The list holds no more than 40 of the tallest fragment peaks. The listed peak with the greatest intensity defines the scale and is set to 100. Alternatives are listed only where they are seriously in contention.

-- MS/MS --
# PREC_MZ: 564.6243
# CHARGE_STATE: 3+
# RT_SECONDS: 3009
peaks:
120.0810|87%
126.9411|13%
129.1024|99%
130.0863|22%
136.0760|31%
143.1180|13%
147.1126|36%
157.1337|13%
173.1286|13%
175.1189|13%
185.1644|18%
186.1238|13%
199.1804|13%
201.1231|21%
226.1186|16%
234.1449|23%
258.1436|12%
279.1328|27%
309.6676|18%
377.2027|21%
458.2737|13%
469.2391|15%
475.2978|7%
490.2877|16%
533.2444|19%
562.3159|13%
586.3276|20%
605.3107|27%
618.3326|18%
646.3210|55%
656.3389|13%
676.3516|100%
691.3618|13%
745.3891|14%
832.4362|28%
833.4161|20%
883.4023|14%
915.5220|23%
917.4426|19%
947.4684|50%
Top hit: AKADM[+15.9949]IVDGVADLTEK
Match confidence: almost certain, 99%
Mods: oxidation on M5
Precursor mass error: +3.7 ppm
Share of listed intensity explained: 52%
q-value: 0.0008
Protein match: Glutathione S-transferase 1 (GST1, A0A2B4RIS4)
Position in protein: 88-103
Protein's organism: Stylophora pistillata
Explained peaks: 147.1126 [y1+], 377.2027 [y3+], 490.2877 [y4+], 605.3107 [y5+], 676.3516 [y6+], 832.4362 [y8+], 947.4684 [y9+], 533.2444 [b5+], 646.3210 [b6+], 745.3891 [b7+], 917.4426 [b9+], 129.1024 [y1-H2O+], 130.0863 [y1-NH3+], 258.1436 [y2-H2O+], 469.2391 [b5-CH4SO+]

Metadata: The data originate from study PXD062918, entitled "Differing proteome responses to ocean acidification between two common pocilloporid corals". The sample was sourced from Stylophora pistillata. Sample conditions: material: whole body tissue; treatment: seawater pCO2 ~940 ppm; time: 62 days; medium: seawater at 28 C; method: Q Exactive HF, label-free. Digestion: trypsin. Fragmentation = HCD.